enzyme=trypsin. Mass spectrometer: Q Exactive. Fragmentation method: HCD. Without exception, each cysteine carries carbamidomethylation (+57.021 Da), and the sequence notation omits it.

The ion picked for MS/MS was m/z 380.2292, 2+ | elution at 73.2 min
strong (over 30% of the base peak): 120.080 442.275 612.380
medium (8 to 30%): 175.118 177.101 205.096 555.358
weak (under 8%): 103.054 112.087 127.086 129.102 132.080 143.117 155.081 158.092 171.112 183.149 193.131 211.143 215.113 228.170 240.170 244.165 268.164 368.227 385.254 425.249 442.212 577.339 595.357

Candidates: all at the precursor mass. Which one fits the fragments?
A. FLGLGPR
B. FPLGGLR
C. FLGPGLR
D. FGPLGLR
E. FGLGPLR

E, which is FGLGPLR.

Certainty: secure, 99%
Explained peaks:
| m/z | ion |
|---|---|
| 112.087 | immonium R-NH3 |
| 120.080 | immonium F |
| 127.086 | internal-GP-CO |
| 143.117 | internal-GL-CO |
| 155.081 | internal-GP |
| 158.092 | y1-NH3 |
| 171.112 | internal-GL |
| 175.118 | y1 |
| 177.101 | a2 |
| 183.149 | internal-PL-CO |
| 205.096 | b2 |
| 211.143 | internal-PL |
| 268.164 | internal-LGP |
| 368.227 | y3-NH3 |
| 385.254 | y3 |
| 425.249 | y4-NH3 |
| 442.275 | y4 |
| 555.358 | y5 |
| 595.357 | y6-NH3 |
| 612.380 | y6 |